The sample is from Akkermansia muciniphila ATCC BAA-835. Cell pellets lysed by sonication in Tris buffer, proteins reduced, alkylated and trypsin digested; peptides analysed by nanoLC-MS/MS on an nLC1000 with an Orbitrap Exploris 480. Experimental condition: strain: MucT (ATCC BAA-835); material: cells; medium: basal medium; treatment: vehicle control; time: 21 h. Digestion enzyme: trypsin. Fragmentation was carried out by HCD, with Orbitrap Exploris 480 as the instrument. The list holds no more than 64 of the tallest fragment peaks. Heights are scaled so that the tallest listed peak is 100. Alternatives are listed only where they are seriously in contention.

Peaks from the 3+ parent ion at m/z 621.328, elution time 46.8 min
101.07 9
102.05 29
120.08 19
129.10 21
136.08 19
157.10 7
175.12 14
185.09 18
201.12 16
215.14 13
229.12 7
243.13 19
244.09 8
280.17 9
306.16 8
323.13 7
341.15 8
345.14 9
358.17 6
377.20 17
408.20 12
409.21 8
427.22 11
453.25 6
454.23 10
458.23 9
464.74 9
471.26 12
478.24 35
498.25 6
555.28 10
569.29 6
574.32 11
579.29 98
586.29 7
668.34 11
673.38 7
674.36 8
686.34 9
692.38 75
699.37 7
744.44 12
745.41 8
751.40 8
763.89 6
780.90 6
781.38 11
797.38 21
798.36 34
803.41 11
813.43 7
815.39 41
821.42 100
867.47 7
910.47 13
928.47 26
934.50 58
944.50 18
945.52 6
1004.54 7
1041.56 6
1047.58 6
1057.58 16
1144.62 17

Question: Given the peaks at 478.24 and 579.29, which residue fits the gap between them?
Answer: The distance between the peaks is 101.05, which fits the residue mass of threonine (T), 101.05.

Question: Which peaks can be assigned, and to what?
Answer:
mz,ion
175.12,y1
306.16,y2
377.20,y3
478.24,y4
579.29,y5
692.38,y6
821.42,y7
934.50,y8
1047.58,y9
358.17,b3
471.26,b4
815.39,b7
928.47,b8
1041.56,b9
674.36,y6-H2O
803.41,y7-H2O
341.15,b3-NH3
453.25,b4-H2O
454.23,b4-NH3
797.38,b7-H2O
798.36,b7-NH3
910.47,b8-H2O
101.07,a1
215.14,internal IT
243.13,internal EL
244.09,internal NE
345.14,internal TNE
458.23,internal ITNE
102.05,immonium E

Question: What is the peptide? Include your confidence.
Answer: QTQITNELLEITTAMR [0.99]

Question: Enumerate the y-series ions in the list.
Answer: y1, y2, y3, y4, y5, y6, y7, y8 and y9.

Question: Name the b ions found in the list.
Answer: b3, b4, b7, b8 and b9.

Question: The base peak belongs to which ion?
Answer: The peak at m/z 821.42 is assigned to y7, which represents the last 7 residues (EITTAMR), charge 1+.